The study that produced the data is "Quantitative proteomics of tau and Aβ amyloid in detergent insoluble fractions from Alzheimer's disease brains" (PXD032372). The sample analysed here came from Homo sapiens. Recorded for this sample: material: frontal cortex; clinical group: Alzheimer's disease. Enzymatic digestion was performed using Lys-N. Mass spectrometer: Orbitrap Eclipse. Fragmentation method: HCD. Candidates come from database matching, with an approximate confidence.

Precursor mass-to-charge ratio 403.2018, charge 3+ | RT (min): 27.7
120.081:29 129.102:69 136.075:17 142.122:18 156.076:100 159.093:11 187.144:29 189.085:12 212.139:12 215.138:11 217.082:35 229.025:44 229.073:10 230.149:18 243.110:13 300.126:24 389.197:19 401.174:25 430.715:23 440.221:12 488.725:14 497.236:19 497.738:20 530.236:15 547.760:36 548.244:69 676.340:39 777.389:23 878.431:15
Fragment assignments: 156.08 [y1 +H]; 243.11 [y2 +S]; 300.13 [y3 +G]; 401.17 [y4 +T]; 548.24 [y5 +F]; 676.34 [y6 +K]; 777.39 [y7 +T]; 389.20 [y7^2+]; 878.43 [y8 +T]; 497.24 [y9^2+ +D]; 547.76 [y10^2+ +T]; 215.14 [b2 +LT]; 530.24 [y5-H2O]; 430.72 [y8-H2O^2+]; 488.73 [y9-NH3^2+]; 187.14 [a2]; 189.09 [int(TD-CO)]; 212.14 [int(TK-H2O)]; 217.08 [int(TD)]; 230.15 [int(TK)]; 120.08 [F immonium]; 497.74 [y9^2+ isotope]
Possible peptides:
1) LTDTTKFTGSH | 0.99
Modified residues: none
Chemical formula: C52H82N14O19
Theoretical neutral mass: 1206.5881 Da
Error: -3.7 ppm
Matched intensity: 77%
Cleavages seen: 10 of 10
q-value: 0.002
Precursor neutral mass: 1206.584 Da
Residues the ladder does not order: none